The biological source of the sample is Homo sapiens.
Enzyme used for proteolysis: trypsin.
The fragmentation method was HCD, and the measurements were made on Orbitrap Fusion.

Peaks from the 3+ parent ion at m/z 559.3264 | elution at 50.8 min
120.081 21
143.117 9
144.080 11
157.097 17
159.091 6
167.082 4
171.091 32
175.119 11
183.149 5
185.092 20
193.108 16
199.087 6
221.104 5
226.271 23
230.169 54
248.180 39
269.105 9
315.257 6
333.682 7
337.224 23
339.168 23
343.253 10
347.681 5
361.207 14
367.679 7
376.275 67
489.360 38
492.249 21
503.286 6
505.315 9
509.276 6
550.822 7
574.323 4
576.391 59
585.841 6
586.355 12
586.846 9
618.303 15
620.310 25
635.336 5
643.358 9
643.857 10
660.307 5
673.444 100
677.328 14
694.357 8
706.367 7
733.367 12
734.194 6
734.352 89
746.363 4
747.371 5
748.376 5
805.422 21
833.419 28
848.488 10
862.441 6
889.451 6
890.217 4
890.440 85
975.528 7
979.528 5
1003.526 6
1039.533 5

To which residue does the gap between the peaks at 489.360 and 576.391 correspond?
The separation is 87.031, consistent with serine (S) at residue mass 87.032.

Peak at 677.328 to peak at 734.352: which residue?
Spacing 57.024 -> glycine (G), residue mass 57.021.

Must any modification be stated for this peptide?
Yes, the peptide carries a TMT 6/10/11-plex tag on the N-terminus and a TMT 6/10/11-plex tag on K12.

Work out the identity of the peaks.
  376.275 y1 +K(+229.16)
  489.360 y2 +I
  576.391 y3 +S
  673.444 y4 +P
  337.224 y4 2+
  361.207 b1 +(+229.16)-M
  492.249 b2 +M
  620.310 b3 +Q
  677.328 b4 +G
  734.352 b5 +G
  833.419 b6 +V
  890.440 b7 +G
  1003.526 b8 +I
  660.307 b4-NH3
  805.422 a6
  862.441 a7
  975.528 a8
  157.097 internal-GV
  167.082 internal-PS-H2O
  185.092 internal-PS
  230.169 cleaved tag

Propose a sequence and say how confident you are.
(+229.16)-MMQGGVGIPSIK(+229.16)
Reliability: 99%